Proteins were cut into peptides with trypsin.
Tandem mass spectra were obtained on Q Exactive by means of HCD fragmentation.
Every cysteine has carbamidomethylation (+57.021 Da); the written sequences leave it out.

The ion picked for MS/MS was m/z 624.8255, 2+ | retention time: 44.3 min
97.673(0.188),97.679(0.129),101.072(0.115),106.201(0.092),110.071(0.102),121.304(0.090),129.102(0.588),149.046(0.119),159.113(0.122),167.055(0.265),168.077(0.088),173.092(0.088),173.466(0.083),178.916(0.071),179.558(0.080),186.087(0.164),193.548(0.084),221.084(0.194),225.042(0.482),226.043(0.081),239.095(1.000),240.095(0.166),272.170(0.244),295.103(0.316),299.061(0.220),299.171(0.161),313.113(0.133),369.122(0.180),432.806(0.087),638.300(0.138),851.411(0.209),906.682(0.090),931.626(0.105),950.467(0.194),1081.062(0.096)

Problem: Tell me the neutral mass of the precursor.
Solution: Take the m/z, subtract 1.00728, multiply what remains by 2, and you get 1247.636 Da.

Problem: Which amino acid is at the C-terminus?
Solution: Arginine (R)

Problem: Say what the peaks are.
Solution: 101.072 -> a1, 110.071 -> immonium H, 168.077 -> b2-H2O, 186.087 -> b2, 272.170 -> y2, 299.171 -> b3, 638.300 -> y5, 851.411 -> y7

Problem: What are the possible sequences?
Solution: QGLVNVDNHPR
Probability correct: 0.99

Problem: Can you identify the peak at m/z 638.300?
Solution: m/z 638.300 represents y5, namely the last 5 residues (DNHPR), charge 1+.